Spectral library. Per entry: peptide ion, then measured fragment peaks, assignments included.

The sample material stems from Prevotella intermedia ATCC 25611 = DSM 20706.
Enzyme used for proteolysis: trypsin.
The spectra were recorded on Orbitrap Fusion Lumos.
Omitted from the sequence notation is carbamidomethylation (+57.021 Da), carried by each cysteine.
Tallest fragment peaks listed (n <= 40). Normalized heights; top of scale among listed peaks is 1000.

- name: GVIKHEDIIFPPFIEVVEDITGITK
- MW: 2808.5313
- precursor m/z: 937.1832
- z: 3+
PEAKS
Mz:119.9870 | y:121
Mz:120.0804 | y:147 | assignment:imm F
Mz:129.1018 | y:140 | assignment:a2
Mz:148.8933 | y:129
Mz:148.9111 | y:305
Mz:148.9262 | y:499
Mz:148.9358 | y:195
Mz:176.6231 | y:132
Mz:177.6575 | y:118
Mz:224.3175 | y:140
Mz:227.9867 | y:135
Mz:248.1600 | y:188 | assignment:y2
Mz:253.7163 | y:135
Mz:276.2382 | y:130
Mz:342.1802 | y:226 | assignment:internal FPP
Mz:439.2303 | y:172
Mz:446.7520 | y:173 | assignment:b8(2+)
Mz:455.2643 | y:239 | assignment:internal IFPP
Mz:467.2299 | y:153
Mz:519.3134 | y:275 | assignment:y5
Mz:584.3058 | y:210 | assignment:internal PPFIE
Mz:598.8849 | y:174
Mz:711.7704 | y:156
Mz:747.4196 | y:264 | assignment:y7
Mz:758.1904 | y:149
Mz:829.4563 | y:1000 | assignment:y15(2+)
Mz:876.4666 | y:279 | assignment:y8
Mz:892.4751 | y:324
Mz:945.4542 | y:171
Mz:975.5325 | y:271 | assignment:y9
Mz:1005.5731 | y:282 | assignment:b9
Mz:1026.5090 | y:311
Mz:1051.1602 | y:173
Mz:1074.6007 | y:239 | assignment:y10
Mz:1147.9635 | y:196
Mz:1152.6412 | y:719 | assignment:b10
Mz:1203.6434 | y:463 | assignment:y11
Mz:1316.7281 | y:229 | assignment:y12
Mz:1369.4268 | y:191
Mz:1560.8485 | y:208 | assignment:y14
$$$$
Assignment confidence: 0.99